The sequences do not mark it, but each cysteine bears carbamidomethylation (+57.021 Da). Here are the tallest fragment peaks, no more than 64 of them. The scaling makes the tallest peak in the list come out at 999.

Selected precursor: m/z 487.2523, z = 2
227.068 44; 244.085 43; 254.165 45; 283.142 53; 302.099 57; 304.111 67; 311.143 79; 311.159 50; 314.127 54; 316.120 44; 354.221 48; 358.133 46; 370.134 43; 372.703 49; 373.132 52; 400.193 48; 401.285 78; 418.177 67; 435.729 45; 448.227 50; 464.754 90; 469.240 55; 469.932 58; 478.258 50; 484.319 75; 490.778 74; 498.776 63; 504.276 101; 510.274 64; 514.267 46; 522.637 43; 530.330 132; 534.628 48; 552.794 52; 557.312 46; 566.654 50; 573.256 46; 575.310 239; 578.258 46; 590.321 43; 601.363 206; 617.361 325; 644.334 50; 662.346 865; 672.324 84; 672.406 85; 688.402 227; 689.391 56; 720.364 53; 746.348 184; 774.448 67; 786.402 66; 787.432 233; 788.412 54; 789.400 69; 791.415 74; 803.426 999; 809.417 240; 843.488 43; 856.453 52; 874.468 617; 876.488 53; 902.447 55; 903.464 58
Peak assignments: y5 = 601.363; y6 +A = 672.406; y7 +D = 787.432; y8 +D = 902.447; b3 +ADD = 302.099; b4 +A = 373.132
Top candidate: ADDAIEALR
Match confidence: fairly confident, 90%
Next best: none
Error: +2.5 ppm
Protein's organism: Candidatus Lokiarchaeum
Neutral mass: 972.490 Da

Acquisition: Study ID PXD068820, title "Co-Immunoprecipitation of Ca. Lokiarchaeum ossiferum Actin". The sample analysed here came from Candidatus Lokiarchaeum ossiferum. Mild formaldehyde crosslinking, detergent lysis, anti-Lokiactin or IgG magnetic-bead IP; on-bead LysC/trypsin digestion, C18 StageTips; nanoLC (Aurora C18, 60 min gradient) on timsTOF HT in DDA-PASEF mode; FragPipe label-free quantification. Recorded for this sample: material: formaldehyde-crosslinked cell lysate; treatment: IgG beads (control); extract: immunoprecipitation, on-bead digest. The digesting enzyme was trypsin. The instrument was timsTOF HT.